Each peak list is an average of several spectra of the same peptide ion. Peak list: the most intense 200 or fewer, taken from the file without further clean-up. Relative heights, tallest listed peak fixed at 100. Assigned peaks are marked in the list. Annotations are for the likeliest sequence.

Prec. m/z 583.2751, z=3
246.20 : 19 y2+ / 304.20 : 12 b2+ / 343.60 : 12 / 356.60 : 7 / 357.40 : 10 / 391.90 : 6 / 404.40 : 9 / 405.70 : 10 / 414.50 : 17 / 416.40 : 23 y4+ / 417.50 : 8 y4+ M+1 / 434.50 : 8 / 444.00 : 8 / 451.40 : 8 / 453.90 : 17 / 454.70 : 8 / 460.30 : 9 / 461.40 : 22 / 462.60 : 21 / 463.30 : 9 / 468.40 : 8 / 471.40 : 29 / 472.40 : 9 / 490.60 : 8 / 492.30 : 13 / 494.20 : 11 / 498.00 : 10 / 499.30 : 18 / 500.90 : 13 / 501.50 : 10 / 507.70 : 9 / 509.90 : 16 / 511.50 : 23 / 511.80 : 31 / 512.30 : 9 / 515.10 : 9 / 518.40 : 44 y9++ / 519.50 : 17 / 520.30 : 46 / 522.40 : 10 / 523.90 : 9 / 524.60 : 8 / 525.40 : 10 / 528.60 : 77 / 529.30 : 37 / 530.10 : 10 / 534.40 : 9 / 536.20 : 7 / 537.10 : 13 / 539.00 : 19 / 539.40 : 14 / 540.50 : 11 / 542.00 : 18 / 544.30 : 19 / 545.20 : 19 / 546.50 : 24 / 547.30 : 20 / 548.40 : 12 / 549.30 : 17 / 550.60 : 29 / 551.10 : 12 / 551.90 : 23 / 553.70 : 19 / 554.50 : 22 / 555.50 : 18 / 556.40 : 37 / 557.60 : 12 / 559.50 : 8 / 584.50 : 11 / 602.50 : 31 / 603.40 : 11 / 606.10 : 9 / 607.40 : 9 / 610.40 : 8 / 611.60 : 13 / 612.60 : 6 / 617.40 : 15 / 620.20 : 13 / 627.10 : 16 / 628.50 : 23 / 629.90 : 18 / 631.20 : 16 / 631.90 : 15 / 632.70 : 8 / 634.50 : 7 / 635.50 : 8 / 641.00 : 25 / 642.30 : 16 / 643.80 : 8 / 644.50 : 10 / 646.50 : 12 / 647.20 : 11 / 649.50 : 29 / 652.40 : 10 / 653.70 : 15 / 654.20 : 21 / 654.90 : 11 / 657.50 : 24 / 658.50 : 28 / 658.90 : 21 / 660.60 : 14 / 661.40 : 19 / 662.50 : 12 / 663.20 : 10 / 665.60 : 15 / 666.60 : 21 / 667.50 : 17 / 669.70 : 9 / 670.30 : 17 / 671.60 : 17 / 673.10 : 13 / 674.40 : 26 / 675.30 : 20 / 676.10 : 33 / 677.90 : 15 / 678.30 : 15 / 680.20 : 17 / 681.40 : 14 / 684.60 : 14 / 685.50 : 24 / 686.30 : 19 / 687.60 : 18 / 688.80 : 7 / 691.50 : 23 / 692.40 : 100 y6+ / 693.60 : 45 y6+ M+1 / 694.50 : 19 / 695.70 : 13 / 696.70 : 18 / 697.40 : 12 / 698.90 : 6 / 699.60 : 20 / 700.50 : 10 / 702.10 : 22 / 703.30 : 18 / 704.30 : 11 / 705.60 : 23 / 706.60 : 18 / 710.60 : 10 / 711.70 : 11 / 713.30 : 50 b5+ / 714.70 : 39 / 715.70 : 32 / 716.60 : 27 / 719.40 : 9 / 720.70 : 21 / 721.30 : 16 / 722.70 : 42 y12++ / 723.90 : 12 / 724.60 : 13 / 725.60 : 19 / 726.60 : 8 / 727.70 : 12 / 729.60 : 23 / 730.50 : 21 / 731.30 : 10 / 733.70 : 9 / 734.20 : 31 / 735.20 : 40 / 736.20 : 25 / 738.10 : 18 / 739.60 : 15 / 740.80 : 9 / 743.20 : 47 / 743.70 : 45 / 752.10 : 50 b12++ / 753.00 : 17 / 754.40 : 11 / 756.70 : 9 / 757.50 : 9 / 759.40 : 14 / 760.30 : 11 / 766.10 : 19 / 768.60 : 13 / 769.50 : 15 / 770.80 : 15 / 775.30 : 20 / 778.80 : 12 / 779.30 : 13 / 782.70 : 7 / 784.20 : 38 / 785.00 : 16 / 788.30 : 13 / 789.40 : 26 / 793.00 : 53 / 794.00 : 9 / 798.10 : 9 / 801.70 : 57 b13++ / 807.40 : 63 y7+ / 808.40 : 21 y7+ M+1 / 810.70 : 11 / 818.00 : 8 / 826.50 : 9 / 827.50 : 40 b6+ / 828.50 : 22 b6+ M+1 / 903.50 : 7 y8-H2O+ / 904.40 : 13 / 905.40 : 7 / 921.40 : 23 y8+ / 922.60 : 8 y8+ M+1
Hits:
  FRFDFNNDEM(+15.99)AVVK: confident, 99%
Theoretical neutral mass: 1746.8036 Da
Share of listed intensity explained: 17%
Bond coverage: 8 of 13

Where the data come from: The analysed material came from Schizosaccharomyces pombe. Fragmentation by CID. MS2 resolution: low (0.5 m/z tolerance).